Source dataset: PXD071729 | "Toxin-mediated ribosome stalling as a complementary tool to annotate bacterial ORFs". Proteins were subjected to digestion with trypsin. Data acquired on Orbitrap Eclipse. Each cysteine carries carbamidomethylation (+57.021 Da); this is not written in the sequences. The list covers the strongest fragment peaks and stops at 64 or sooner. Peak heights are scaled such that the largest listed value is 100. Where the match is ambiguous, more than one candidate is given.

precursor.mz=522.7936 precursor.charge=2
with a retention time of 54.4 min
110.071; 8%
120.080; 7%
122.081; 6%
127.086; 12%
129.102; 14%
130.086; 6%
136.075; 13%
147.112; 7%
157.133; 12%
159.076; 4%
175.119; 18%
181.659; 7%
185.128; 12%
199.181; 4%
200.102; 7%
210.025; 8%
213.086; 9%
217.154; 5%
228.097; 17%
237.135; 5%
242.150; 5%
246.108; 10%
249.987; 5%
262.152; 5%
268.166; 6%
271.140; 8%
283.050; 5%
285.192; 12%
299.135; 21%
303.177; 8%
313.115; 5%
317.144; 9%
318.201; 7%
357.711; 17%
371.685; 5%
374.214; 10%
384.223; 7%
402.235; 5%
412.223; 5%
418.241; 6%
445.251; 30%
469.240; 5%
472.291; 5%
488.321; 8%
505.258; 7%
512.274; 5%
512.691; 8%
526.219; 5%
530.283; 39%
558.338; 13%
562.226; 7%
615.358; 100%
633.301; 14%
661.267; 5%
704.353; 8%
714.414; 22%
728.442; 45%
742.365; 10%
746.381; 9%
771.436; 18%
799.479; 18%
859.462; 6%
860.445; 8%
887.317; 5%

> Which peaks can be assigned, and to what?
internal AL-CO = 157.133; internal GT = 159.076; y1 = 175.119; internal AL = 185.128; internal AAG = 200.102; b3-H2O = 228.097; internal ALG = 242.150; b3 = 246.108; internal AAAG = 271.140; b4-H2O = 299.135; y3 = 303.177; b4 = 317.144; y4 = 374.214; b5-H2O = 412.223; y5 = 445.251; b6-H2O = 469.240; y6 = 558.338; y7 = 615.358; y8 = 728.442; y9 = 799.479

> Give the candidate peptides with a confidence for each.
SGTALGLAAAGR [99%]

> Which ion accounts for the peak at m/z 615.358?
The peak at m/z 615.358 is y7: the last 7 residues (GLAAAGR), charge 1+.

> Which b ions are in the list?
b3 and b4.

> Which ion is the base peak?
m/z 615.358 is y7: the last 7 residues (GLAAAGR), charge 1+.